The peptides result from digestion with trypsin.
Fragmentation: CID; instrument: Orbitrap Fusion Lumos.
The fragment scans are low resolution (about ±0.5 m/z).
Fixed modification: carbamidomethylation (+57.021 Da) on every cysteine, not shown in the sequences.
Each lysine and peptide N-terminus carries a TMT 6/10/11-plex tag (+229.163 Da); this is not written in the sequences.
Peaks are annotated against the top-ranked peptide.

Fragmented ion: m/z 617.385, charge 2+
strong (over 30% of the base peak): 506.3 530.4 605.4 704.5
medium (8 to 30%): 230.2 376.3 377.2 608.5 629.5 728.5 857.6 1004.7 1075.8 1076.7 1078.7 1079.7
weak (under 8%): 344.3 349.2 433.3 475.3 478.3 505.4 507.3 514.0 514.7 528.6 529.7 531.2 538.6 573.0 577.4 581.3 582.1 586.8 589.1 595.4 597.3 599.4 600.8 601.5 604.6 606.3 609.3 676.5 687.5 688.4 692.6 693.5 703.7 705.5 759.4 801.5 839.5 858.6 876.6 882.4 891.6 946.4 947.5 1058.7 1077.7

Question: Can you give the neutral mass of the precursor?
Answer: Applying (m/z − 1.00728) × 2 yields 1232.755 Da.

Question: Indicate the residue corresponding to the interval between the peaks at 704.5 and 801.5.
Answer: They sit 97.0 apart, and that matches proline (P) (residue mass 97.1).

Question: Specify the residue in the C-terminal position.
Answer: Lysine, symbol K.

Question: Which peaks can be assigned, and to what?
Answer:
y1 +K	376.3
y2 +G	433.3
y3 +P	530.4
y4 +V	629.5
y5 +V	728.5
y6 +E	857.6
b1 +F	377.2
b2 +E	506.3
b3 +V	605.4
b4 +V	704.5
b5 +P	801.5
a1	349.2
a2	478.3
a3	577.4
a4	676.5
precursor-H2O++	608.5
b2 isotope	507.3
y3 isotope	531.2
b3 isotope	606.3
b4 isotope	705.5

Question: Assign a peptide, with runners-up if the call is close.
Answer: {"FEVVPGK": 0.99}

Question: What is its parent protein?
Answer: Microprocessor complex subunit DGCR8 (DGCR8, Q8WYQ5), residues 641 to 647; the same sequence is also encoded elsewhere (other genes: 1).